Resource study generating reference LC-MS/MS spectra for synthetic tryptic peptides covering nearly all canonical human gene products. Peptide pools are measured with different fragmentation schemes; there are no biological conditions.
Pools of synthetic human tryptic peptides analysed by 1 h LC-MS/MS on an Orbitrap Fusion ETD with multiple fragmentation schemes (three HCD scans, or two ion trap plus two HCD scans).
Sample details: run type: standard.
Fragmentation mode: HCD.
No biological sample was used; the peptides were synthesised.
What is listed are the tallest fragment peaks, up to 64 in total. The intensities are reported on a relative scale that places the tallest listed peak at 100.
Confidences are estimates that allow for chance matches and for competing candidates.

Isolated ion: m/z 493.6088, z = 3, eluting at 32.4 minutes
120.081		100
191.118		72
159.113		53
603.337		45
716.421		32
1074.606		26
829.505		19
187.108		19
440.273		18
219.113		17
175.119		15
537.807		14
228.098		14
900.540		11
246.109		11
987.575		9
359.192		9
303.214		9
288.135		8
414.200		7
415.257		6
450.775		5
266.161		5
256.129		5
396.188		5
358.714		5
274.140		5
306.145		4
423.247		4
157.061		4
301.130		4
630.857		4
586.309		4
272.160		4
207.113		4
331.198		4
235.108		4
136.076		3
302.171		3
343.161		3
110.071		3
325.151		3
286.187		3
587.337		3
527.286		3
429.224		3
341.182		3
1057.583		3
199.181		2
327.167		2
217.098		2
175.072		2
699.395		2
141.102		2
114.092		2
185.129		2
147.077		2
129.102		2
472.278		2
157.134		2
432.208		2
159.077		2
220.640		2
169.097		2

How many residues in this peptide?
Peptide length = 13 residues.

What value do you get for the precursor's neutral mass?
That works out to 1477.805 Da: (m/z − 1.00728) × 3.

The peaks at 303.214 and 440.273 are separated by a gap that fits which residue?
They sit 137.059 apart, and that matches histidine (H) (residue mass 137.059).

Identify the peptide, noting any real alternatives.
AFSVSSALIYHKR, firm

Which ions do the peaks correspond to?
175.119 -> y1; 303.214 -> y2; 440.273 -> y3; 220.640 -> y3^2+; 603.337 -> y4; 302.171 -> y4^2+; 716.421 -> y5; 358.714 -> y5^2+; 829.505 -> y6; 415.257 -> y6^2+; 900.540 -> y7; 450.775 -> y7^2+; 987.575 -> y8; 1074.606 -> y9; 537.807 -> y9^2+; 587.337 -> y10^2+; 630.857 -> y11^2+; 219.113 -> b2; 306.145 -> b3; 286.187 -> y2-NH3; 423.247 -> y3-NH3; 586.309 -> y4-NH3; 699.395 -> y5-NH3; 1057.583 -> y9-NH3; 288.135 -> b3-H2O; 191.118 -> a2; 147.077 -> internal-SS-CO; 157.061 -> internal-SS-H2O; 157.134 -> internal-AL-CO; 159.077 -> internal-SA; 159.113 -> internal-SV-CO; 169.097 -> internal-SV-H2O; 175.072 -> internal-SS; 185.129 -> internal-AL; 187.108 -> internal-SV; 207.113 -> internal-FS-CO; 217.098 -> internal-FS-H2O; 228.098 -> internal-SSA-H2O; 235.108 -> internal-FS; 246.109 -> internal-SSA; 256.129 -> internal-SVS-H2O; 266.161 -> internal-HK; 272.160 -> internal-SAL; 274.140 -> internal-SVS; 301.130 -> internal-YH; 359.192 -> internal-SSAL; 429.224 -> internal-YHK; 110.071 -> imm H; 120.081 -> imm F; 136.076 -> imm Y

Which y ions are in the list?
y1, y2, y3, y4, y5, y6, y7, y8, y9, y10 and y11.